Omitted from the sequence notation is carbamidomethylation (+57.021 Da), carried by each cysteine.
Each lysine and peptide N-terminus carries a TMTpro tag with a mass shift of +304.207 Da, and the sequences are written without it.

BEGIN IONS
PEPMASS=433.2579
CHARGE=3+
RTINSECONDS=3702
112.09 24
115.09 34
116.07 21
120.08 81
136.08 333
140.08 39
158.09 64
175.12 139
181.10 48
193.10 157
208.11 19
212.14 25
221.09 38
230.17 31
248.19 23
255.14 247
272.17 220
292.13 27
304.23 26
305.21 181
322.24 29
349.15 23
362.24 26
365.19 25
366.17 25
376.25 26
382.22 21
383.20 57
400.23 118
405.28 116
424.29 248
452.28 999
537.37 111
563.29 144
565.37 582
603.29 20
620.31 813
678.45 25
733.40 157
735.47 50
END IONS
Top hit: FLLGYQPR 99%
Calculated mass: 1296.7515 Da; Precursor mass error: +0.3 ppm; Share of listed intensity explained: 90%; Species: Homo sapiens; Order taken from the database: none
Labelled peaks: imm R-NH3 = 112.09; imm F = 120.08; imm Y = 136.08; y1-NH3 = 158.09; y1 = 175.12; int(GY-CO) = 193.10; int(GY) = 221.09; y2-NH3 = 255.14; y2 = 272.17; int(YQ) = 292.13; tag ion = 305.21; int(GYQ) = 349.15; y3-H2O = 382.22; y3-NH3 = 383.20; y3 = 400.23; a1 = 424.29; b1 = 452.28; a2 = 537.37; y4 = 563.29; b2 = 565.37; y5-NH3 = 603.29; y5 = 620.31; b3 = 678.45; y6 = 733.40; b4 = 735.47

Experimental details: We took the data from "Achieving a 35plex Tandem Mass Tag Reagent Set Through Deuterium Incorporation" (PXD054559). Sample source (organism): Homo sapiens. Sample conditions: material: cells. Proteins were proteolysed with trypsin. The fragmentation method was HCD.